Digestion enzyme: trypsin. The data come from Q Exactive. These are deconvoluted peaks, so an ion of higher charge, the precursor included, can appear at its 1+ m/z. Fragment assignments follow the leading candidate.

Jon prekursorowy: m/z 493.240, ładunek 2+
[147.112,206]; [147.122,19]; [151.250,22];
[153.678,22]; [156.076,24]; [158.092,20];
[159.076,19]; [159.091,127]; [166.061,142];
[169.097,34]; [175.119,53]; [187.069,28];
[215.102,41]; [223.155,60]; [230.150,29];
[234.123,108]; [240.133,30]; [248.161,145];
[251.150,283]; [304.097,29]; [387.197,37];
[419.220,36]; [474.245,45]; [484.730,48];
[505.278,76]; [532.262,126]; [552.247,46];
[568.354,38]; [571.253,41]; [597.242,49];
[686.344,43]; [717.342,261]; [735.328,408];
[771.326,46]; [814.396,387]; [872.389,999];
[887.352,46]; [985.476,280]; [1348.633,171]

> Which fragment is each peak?
y1+ (147.11) | y2+ (248.16) | y4+ (505.28) | y6+ (735.33) | y7+ (872.39) | b2+ (251.15) | b5+ (552.25) | y2-H2O+ (230.15) | a2+ (223.16) | parent-NH3++ (484.73) | parent+ (985.48) | int. DA-CO (159.08) | int. DA (187.07) | imm W (159.09)

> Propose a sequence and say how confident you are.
{"LHDDAWTK": "99%"}